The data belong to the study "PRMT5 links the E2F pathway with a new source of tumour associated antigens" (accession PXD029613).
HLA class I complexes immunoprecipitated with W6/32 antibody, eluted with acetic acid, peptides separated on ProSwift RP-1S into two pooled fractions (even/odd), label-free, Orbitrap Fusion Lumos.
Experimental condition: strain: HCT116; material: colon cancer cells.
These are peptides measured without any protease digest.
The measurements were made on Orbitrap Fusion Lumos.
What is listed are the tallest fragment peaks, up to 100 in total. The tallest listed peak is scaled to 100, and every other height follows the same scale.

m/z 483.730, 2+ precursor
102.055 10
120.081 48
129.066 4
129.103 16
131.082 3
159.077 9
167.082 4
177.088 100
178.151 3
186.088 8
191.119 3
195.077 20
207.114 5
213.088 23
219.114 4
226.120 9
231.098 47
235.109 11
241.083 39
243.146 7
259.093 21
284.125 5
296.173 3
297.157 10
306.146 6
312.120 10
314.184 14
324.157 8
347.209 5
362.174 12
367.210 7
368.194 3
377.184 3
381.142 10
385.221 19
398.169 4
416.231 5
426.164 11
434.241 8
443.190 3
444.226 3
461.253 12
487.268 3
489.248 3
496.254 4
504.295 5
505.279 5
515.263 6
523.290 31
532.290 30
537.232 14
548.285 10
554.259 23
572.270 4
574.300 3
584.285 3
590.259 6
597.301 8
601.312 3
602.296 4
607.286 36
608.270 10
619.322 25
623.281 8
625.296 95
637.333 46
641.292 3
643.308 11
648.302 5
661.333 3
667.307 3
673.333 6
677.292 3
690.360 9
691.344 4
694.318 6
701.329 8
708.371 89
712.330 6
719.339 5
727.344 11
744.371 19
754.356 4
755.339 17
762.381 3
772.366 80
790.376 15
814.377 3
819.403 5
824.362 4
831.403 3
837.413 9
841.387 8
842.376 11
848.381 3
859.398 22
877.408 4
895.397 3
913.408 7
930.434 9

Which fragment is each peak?
a1 at 102.06, imm F at 120.08, y2-H2O at 159.08, y2 at 177.09, AN internal at 186.09, AF-CO internal at 191.12, FS-CO internal at 207.11, AF internal at 219.11, a2 at 231.10, FS internal at 235.11, b2-H2O at 241.08, NK internal at 243.15, b2 at 259.09, y3-H2O at 306.15, b3-H2O at 312.12, ANK internal at 314.18, y3 at 324.16, KAF internal at 347.21, y4-H2O at 377.18, ANKA internal at 385.22, b4-H2O at 426.16, KAFS internal at 434.24, NKAF internal at 461.25, y5-H2O at 505.28, y5 at 523.29, b5-H2O at 554.26, b5 at 572.27, y6-H2O at 619.32, b6-H2O at 625.30, y6 at 637.33, b6 at 643.31, y7-H2O at 690.36, y7-NH3 at 691.34, y7 at 708.37, a7 at 762.38, b7-H2O at 772.37, b7 at 790.38, y8-H2O at 819.40, y8 at 837.41, b8-H2O at 859.40, b8 at 877.41

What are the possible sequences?
EEANKAFSA
Assignment confidence: secure
Runners-up: none found